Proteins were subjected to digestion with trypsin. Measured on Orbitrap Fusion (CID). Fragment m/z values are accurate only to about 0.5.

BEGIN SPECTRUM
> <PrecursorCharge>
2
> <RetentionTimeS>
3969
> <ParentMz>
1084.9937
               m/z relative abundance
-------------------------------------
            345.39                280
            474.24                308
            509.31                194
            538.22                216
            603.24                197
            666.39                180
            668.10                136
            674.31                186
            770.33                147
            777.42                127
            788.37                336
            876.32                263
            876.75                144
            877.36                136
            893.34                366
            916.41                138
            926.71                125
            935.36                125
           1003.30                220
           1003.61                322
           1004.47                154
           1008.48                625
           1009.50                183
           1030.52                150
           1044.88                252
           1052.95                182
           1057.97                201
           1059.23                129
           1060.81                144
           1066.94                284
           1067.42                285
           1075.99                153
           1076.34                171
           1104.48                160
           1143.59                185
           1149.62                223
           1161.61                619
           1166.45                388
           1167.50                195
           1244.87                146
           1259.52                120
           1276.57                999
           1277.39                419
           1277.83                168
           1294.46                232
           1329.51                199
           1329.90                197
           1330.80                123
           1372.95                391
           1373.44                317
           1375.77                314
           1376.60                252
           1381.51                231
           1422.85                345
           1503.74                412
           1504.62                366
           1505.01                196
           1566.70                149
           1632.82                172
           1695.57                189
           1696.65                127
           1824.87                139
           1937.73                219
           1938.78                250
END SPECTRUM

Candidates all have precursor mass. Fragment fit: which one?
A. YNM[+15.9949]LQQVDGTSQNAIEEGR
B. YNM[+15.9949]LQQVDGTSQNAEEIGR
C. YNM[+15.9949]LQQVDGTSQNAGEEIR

The answer is B, YNM[+15.9949]LQQVDGTSQNAEEIGR. Ion types: b and y; matched: 18 for A, 22 for B and 17 for C.

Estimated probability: 99%
Fragment matches:
345.39 → y3
474.24 → y4
538.22 → b4
603.24 → y5
666.39 → b5
674.31 → y6
770.33 → y7-H2O
777.42 → b6-NH3
788.37 → y7
876.32 → b7-NH3
893.34 → b7
916.41 → y8
1003.61 → y9
1004.47 → y9 13C
1008.48 → b8
1009.50 → b8 13C
1076.34 → p-H2O(2+)
1104.48 → y10
1143.59 → y11-H2O
1149.62 → b10-NH3
1161.61 → y11
1166.45 → b10
1167.50 → b10 13C
1259.52 → y12-NH3
1276.57 → y12
1277.39 → y12 13C
1375.77 → y13
1376.60 → y13 13C
1381.51 → b12
1503.74 → y14
1504.62 → y14 13C
1566.70 → b14
1695.57 → b15
1696.65 → b15 13C
1824.87 → b16
1937.73 → b17
1938.78 → b17 13C